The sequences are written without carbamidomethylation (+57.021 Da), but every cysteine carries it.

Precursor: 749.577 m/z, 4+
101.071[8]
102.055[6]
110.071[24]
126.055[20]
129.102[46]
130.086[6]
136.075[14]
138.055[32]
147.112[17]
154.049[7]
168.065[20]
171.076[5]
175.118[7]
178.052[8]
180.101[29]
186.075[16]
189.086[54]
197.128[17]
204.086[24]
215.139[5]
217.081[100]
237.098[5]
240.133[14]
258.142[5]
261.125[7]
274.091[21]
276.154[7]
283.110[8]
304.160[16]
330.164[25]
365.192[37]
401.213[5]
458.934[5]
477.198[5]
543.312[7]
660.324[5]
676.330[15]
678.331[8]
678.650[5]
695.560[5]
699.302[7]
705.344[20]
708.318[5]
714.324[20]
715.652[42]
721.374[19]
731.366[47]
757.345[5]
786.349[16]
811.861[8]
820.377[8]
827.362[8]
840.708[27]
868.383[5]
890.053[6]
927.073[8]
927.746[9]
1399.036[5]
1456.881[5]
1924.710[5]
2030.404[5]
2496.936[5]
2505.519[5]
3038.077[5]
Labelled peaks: y1 175.12 | y2 304.16 | y5 699.30 | y6 827.36 | y11++ 676.33 | y13++ 820.38 | y22+++ 927.07 | y22++++ 695.56 | b2 217.08 | b3 330.16 | b4 477.20 | y13-NH3++ 811.86 | a2 189.09 | imm Q 101.07 | imm E 102.06 | imm H 110.07 | imm Y 136.08
Candidate: SEIM[Oxidation]YTDEKQDQCGPLEKQHEEER, strong
Chemical formula: C122H191N35O49S2 | Calculated mass: 2994.2971 Da | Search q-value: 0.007 | Protein: Lipocalin/cytosolic fatty-acid binding domain-containing protein (LOC100050100, A0A9L0RPN5)

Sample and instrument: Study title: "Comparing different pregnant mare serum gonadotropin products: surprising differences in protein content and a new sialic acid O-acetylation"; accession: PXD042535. Organism of origin: Equus caballus. Recorded for this sample: material: pregnant mare serum gonadotropin product; product: company A. The protease here was trypsin. Instrument: Q Exactive.